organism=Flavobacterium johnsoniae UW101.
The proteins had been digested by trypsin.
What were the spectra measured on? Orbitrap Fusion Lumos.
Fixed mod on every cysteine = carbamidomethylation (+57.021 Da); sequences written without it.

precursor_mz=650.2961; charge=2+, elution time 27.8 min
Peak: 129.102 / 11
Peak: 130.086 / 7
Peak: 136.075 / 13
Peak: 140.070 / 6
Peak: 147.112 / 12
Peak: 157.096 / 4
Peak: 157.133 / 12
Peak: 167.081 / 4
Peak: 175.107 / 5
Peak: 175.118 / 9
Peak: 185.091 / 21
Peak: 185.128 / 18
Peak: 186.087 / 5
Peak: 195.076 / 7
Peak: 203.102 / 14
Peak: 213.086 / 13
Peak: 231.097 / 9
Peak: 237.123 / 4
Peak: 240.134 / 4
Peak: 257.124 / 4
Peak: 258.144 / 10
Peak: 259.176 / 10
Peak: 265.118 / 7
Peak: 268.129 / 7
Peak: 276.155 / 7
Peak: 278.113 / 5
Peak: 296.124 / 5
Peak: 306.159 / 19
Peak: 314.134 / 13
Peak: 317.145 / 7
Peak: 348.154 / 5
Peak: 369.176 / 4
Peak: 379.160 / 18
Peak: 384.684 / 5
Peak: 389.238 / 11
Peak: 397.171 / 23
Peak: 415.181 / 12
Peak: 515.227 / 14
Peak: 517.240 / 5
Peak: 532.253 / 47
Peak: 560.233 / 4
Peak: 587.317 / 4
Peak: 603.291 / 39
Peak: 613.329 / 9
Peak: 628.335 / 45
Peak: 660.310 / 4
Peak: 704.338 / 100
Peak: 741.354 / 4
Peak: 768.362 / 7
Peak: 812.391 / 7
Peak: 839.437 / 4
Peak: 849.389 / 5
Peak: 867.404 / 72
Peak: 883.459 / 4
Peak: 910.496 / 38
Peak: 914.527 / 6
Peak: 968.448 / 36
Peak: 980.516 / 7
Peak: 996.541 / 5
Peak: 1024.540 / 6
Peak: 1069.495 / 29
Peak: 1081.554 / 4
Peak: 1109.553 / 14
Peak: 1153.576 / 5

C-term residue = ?
That is arginine (R).

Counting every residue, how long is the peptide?
11 residues long.

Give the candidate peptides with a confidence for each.
ETTTYTAPEMR (0.99)

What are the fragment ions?
- 175.118: y1 +R
- 306.159: y2 +M
- 532.253: y4 +PE
- 603.291: y5 +A
- 704.338: y6 +T
- 867.404: y7 +Y
- 968.448: y8 +T
- 1069.495: y9 +T
- 231.097: b2 +ET
- 515.227: y4-NH3
- 849.389: y7-H2O
- 213.086: b2-H2O
- 314.134: b3-H2O
- 415.181: b4-H2O
- 203.102: a2
- 237.123: internal TY-CO
- 265.118: internal TY
- 136.075: Imm-Y